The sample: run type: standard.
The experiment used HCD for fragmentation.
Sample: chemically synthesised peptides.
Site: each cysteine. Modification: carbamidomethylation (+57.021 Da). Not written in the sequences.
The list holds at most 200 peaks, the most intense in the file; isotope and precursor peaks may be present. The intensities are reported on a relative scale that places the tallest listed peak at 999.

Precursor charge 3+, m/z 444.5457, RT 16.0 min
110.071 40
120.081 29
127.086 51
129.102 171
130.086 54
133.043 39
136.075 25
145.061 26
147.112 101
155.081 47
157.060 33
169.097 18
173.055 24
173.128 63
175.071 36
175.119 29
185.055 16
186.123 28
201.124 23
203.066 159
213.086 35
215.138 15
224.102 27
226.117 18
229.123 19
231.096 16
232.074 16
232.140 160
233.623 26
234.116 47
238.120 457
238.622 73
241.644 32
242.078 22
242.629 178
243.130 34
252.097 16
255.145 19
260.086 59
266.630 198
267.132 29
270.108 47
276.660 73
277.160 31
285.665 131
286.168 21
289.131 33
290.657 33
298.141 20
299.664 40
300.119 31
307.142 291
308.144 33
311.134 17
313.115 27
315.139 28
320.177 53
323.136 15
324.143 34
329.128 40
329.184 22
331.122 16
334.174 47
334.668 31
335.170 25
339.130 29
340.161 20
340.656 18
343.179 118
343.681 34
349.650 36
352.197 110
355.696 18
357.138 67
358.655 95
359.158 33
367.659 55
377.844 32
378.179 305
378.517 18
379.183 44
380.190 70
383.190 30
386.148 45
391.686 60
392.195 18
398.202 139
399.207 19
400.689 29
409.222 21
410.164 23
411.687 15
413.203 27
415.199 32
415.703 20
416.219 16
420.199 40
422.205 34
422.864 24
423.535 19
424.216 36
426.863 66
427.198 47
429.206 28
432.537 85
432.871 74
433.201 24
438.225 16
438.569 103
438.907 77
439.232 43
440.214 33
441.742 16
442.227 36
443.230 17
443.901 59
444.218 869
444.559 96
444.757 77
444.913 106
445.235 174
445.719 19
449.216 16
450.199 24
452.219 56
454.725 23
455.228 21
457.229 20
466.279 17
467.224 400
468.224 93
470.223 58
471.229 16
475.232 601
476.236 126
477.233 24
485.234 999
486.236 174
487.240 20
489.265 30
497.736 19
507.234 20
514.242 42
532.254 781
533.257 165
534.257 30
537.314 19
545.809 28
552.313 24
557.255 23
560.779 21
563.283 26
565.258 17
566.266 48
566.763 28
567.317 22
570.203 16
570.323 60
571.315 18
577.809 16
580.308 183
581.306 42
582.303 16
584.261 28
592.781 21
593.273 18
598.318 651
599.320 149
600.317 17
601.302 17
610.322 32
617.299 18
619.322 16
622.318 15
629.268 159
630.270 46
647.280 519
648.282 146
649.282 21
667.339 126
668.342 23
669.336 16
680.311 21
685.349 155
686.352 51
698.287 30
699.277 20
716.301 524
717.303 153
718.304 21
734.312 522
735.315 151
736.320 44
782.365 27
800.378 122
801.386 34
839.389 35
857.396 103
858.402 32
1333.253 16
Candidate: KGPDSLSDGPACK
Probability correct: 99%
Formula: C54H90N16O21S | Theoretical neutral mass: 1330.6187 Da | Precursor mass error: -2.6 ppm | Explained intensity: 71% | Stretches of unproven order: K1-G2, P3-D4
Annotated peaks: y1 +K = 147.112; y2 +C = 307.142; y3 +A = 378.179; y4 +P = 475.232; y4²⁺ = 238.120; y5 +G = 532.254; y5²⁺ = 266.630; y6 +D = 647.280; y6²⁺ = 324.143; y7 +S = 734.312; y7²⁺ = 367.659; b2 +KG = 186.123; b4 +PD = 398.202; b5 +S = 485.234; b6 +L = 598.318; b6²⁺ = 299.664; b7 +S = 685.349; b7²⁺ = 343.179; b8 +D = 800.378; b8²⁺ = 400.689; b9 +G = 857.396; b9²⁺ = 429.206; y1-H2O = 129.102; y1-NH3 = 130.086; y2-H2O = 289.131; y6-H2O = 629.268; y6-H2O²⁺ = 315.139; y7-H2O = 716.301; y7-H2O²⁺ = 358.655; y8-H2O²⁺ = 415.199; b2-NH3 = 169.097; b4-H2O = 380.190; b5-H2O = 467.224; b5-H2O²⁺ = 234.116; b6-H2O = 580.308; b6-H2O²⁺ = 290.657; b7-H2O = 667.339; b7-H2O²⁺ = 334.174; b7-NH3²⁺ = 334.668; b8-H2O = 782.365; b8-H2O²⁺ = 391.686; b9-H2O = 839.389; b9-H2O²⁺ = 420.199; b12-H2O²⁺ = 584.261; a6 = 570.323; int(GP-CO) = 127.086; int(DG-CO) = 145.061; int(GP) = 155.081; int(DG) = 173.055; int(SL-CO) = 173.128; int(DS-CO) = 175.071; int(DS-H2O) = 185.055; int(SL) = 201.124; int(DS) = 203.066; int(PD) = 213.086; int(GPA) = 226.117; int(AC) = 232.074; int(SDG-H2O) = 242.078; int(SDG) = 260.086; int(GPD) = 270.108; int(PDS) = 300.119; int(PAC) = 329.128; int(GPDS) = 357.138; int(GPAC) = 386.148; int(PDSL) = 413.203; imm C(cam) = 133.043; y4²⁺ iso1 = 238.622; y5²⁺ iso1 = 267.132; y2 iso1 = 308.144; b7-NH3²⁺ iso1 = 335.170; b7²⁺ iso1 = 343.681; y7-H2O²⁺ iso1 = 359.158; y3 iso1 = 379.183; b4 iso1 = 399.207; y8-H2O²⁺ iso1 = 415.703; b5-H2O iso1 = 468.224; y4 iso1 = 476.236; b5 iso1 = 486.236; b5 iso2 = 487.240; y5 iso1 = 533.257; y5 iso2 = 534.257; b6-H2O iso1 = 581.306; b6 iso1 = 599.320; y6-H2O iso1 = 630.270; y6 iso1 = 648.282; y6 iso2 = 649.282; b7-H2O iso1 = 668.342; b7 iso1 = 686.352; y7-H2O iso1 = 717.303; y7-H2O iso2 = 718.304; y7 iso1 = 735.315; y7 iso2 = 736.320; b8 iso1 = 801.386; b9 iso1 = 858.402